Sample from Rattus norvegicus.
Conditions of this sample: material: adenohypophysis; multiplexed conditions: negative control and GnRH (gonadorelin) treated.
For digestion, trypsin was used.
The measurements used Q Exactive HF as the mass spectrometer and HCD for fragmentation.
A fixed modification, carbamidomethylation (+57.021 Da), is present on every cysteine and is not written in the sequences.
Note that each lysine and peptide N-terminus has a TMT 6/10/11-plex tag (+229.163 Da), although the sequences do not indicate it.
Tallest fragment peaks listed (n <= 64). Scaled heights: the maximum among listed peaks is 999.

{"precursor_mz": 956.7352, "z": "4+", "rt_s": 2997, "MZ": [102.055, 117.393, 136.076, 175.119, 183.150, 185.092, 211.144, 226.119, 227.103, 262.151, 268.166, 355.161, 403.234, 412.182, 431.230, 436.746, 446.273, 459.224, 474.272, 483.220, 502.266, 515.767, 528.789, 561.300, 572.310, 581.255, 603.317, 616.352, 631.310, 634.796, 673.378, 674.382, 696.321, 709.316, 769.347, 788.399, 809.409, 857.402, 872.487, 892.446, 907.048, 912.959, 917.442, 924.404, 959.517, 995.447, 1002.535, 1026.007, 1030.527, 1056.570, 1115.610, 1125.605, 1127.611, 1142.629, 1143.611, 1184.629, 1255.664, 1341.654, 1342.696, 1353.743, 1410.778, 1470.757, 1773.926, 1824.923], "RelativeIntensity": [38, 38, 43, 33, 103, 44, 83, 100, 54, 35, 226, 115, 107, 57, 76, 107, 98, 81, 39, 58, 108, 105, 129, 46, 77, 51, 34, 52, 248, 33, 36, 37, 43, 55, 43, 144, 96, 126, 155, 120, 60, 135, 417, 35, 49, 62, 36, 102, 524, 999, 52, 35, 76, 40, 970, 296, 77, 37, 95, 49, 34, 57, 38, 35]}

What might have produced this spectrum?
EGSLGDELLPLGYAEPEPQEGASAGAPSPTLDLASR - firm

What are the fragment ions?
y(1) +R = 175.12, y(2) +S = 262.15, y(4) +LA = 446.27, y(5) +D = 561.30, y(6) +L = 674.38, y(8) +PT = 872.49, y(8)++ = 436.75, y(9) +S = 959.52, y(10) +P = 1056.57, y(10)++ = 528.79, y(11) +A = 1127.61, y(12) +G = 1184.63, y(13) +A = 1255.66, y(14) +S = 1342.70, y(16) +GA = 1470.76, y(19) +PQE = 1824.92, y(19)++ = 912.96, y(21)++ +PE = 1026.01, b(4) = 616.35, b(5) +G = 673.38, b(6) +D = 788.40, b(7) +E = 917.44, b(8) +L = 1030.53, b(9) +L = 1143.61, b(11) +PL = 1353.74, b(12) +G = 1410.78, b(15) +YAE = 1773.93, b(9)-H2O = 1125.61, a(8) = 1002.54, a(9) = 1115.61, int(LP-CO) = 183.15, int(PS) = 185.09, int(LP) = 211.14, int(PQ) = 226.12, int(EP) = 227.10, int(PLG) = 268.17, int(EPQ) = 355.16, int(PQEG) = 412.18, int(PLGY) = 431.23, int(PQEGA) = 483.22, int(PLGYA) = 502.27, int(PEPQE) = 581.26, int(PLGYAE) = 631.31, imm. E = 102.06, imm. Y = 136.08

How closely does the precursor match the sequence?
Compared with the calculated m/z (956.7323), the error amounts to +3.0 ppm.

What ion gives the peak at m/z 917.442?
Peak at m/z 917.442, assigned b(7): the first 7 residues (EGSLGDE), charge 1+.

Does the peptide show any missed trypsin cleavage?
No site was missed.

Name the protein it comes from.
Potassium channel tetramerization domain containing 12 (Kctd12, A0A8I5Y7I2), residues 151 to 186.